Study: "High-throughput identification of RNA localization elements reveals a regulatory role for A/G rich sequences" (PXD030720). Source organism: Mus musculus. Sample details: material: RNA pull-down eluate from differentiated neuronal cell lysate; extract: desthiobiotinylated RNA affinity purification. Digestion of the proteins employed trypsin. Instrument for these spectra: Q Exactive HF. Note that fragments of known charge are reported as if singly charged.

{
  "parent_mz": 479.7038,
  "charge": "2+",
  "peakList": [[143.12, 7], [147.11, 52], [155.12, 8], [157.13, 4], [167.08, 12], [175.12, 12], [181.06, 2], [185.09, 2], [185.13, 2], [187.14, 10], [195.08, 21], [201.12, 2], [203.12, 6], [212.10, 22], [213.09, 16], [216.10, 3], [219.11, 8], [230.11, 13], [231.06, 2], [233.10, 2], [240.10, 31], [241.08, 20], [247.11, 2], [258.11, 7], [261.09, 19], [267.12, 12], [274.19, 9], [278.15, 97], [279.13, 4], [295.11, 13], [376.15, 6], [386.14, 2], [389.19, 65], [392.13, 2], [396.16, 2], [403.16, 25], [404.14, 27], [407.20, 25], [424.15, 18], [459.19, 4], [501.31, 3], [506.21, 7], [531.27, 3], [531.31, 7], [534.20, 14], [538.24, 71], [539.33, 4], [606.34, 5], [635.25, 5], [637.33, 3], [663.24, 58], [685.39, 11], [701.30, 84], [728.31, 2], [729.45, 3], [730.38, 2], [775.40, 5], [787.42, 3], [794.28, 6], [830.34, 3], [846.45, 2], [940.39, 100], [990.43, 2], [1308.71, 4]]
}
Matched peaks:
147.11	y1 +K
278.15	y2 +M
407.20	y3 +E
538.24	y4 +M
701.30	y5 +Y
830.34	y6 +E
258.11	b2 +QE
389.19	y3-H2O
240.10	b2-H2O
241.08	b2-NH3
403.16	b3-H2O
404.14	b3-NH3
534.20	b4-H2O
663.24	b5-H2O
794.28	b6-H2O
230.11	a2
233.10	int ME-CO
261.09	int ME
267.12	int YM-CO
295.11	int YM
392.13	int MEM
424.15	int EYM
First choice: QEYMEMK
Chance of being right: 99%
Modified residues: none; Calculated monoisotopic mass: 957.3936 Da; Share of listed intensity explained: 66%; Bonds covered: 6 of 6; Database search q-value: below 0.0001; Protein: E3 ubiquitin/ISG15 ligase TRIM25 (Trim25, Q61510); Precursor neutral mass: 957.393 Da